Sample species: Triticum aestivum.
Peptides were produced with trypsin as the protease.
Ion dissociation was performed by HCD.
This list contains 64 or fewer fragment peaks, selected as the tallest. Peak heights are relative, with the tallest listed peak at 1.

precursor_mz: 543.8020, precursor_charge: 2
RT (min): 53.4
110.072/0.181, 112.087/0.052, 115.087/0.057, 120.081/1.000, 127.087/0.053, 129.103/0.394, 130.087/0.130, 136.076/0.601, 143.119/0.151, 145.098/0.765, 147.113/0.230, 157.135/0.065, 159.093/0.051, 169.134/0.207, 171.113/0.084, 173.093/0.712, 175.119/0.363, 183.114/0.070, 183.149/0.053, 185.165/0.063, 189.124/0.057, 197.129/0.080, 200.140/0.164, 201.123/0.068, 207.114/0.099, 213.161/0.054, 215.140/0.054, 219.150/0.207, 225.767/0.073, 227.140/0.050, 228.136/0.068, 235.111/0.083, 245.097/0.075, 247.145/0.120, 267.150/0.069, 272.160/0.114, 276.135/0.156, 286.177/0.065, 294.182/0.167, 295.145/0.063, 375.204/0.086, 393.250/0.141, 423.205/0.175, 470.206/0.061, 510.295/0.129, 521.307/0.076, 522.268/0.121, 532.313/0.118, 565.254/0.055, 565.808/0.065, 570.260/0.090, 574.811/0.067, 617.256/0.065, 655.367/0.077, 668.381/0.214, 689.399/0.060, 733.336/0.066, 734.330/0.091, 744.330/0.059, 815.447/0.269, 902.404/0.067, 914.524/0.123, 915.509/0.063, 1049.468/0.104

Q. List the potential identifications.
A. TAVFFQVFK 99%

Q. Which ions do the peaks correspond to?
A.
- F immonium, 120.081
- y1-H2O, 129.103
- y1-NH3, 130.087
- int(AV-CO), 143.119
- a2, 145.098
- y1, 147.113
- int(AV), 171.113
- b2, 173.093
- int(QV-CO), 200.140
- int(VF-CO), 219.150
- int(QV), 228.136
- int(VF), 247.145
- int(FF-CO), 267.150
- b3, 272.160
- int(FQ), 276.135
- y2, 294.182
- int(FF), 295.145
- int(FQV), 375.204
- y3, 393.250
- int(FFQ), 423.205
- y4, 521.307
- y5, 668.381
- y6, 815.447
- y7, 914.524

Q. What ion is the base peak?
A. m/z 120.081 represents F immonium, namely the immonium ion of phenylalanine.

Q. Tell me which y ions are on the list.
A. y1, y2, y3, y4, y5, y6 and y7.

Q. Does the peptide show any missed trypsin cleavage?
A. Missed sites: 0.

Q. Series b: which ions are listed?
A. b2 and b3.